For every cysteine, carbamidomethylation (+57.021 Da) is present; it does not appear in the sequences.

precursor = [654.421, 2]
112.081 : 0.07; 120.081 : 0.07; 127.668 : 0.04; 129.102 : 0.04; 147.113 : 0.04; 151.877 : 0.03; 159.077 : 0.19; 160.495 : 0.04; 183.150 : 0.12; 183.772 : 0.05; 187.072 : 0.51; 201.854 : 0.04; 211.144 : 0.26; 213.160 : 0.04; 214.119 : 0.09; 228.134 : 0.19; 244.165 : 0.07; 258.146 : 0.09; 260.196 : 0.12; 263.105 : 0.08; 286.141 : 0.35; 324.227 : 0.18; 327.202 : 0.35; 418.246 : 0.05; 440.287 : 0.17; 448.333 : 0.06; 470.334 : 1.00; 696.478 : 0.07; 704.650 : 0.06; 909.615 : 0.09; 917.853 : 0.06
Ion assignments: 147.113 is y1 +K, 260.196 is y2 +L, 470.334 is y4 +PL, 909.615 is y8, 187.072 is b2 +DA, 286.141 is b3 +V, 129.102 is y1-H2O, 159.077 is a2, 258.146 is a3, 183.150 is int(IP-CO), 211.144 is int(IP), 213.160 is int(VI), 214.119 is int(NV), 228.134 is int(IN), 324.227 is int(LIP), 327.202 is int(VIN), 440.287 is int(INVL)
Best match: DAVINVLIPLLK [99%]
Modified residues: none
Molecular formula: C62H110N14O16
Theoretical neutral mass: 1306.8224 Da
Share of listed intensity explained: 83%
Bonds covered: 6 of 11
Neutral mass: 1306.827 Da

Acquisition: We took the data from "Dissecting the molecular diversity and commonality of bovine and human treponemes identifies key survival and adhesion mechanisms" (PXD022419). Digest: trypsin. Data were collected on Q Exactive.